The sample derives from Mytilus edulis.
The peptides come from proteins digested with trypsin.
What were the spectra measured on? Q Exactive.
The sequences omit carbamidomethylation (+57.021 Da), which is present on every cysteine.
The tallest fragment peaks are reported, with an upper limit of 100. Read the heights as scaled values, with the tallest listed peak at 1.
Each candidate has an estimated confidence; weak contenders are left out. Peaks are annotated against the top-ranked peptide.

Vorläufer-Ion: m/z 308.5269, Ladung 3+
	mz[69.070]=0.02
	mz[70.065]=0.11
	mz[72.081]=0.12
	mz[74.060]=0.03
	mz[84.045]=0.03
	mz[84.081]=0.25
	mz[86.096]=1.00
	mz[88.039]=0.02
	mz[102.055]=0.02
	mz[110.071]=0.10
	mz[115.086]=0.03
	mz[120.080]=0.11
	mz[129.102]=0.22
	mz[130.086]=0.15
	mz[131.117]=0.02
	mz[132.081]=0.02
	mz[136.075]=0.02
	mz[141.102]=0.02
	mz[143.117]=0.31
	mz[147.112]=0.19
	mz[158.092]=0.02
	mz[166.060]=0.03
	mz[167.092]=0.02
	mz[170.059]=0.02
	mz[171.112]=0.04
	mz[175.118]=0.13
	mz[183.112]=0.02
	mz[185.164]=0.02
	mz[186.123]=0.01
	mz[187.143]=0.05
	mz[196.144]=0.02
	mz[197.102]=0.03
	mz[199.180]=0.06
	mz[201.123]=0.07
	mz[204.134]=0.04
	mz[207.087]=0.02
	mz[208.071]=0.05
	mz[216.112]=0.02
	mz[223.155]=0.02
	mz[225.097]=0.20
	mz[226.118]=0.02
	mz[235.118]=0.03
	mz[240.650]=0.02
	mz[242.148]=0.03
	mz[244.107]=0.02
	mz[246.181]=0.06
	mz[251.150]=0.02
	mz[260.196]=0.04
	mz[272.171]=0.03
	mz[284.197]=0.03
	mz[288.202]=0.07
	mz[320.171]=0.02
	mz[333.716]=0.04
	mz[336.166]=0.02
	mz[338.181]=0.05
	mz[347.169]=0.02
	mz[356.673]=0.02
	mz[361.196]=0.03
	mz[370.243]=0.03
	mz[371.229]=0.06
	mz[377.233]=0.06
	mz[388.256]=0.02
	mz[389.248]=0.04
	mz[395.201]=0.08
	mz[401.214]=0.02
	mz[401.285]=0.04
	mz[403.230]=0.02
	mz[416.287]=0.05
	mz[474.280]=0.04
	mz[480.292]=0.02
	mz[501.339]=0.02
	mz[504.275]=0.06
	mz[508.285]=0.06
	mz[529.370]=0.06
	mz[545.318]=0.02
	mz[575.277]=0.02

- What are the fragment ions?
  72.081 = imm. V; 74.060 = y1²⁺; 84.081 = imm. K-NH3; 86.096 = imm. L/I; 110.071 = imm. H; 129.102 = y1-H2O; 130.086 = y1-NH3; 143.117 = a2; 147.112 = y1; 171.112 = b2; 183.112 = int. LS-H2O; 197.102 = int. SH-CO; 201.123 = int. LS; 207.087 = int. SH-H2O; 223.155 = int. HI-CO; 225.097 = int. SH; 246.181 = y2; 251.150 = int. HI; 284.197 = int. IGI; 320.171 = int. LSH-H2O; 333.716 = y6²⁺; 338.181 = int. LSH; 377.233 = y7²⁺; 395.201 = b4; 416.287 = y4; 480.292 = a5; 508.285 = b5; 529.370 = y5

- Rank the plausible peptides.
  #1 GLSHIGIVK: 99%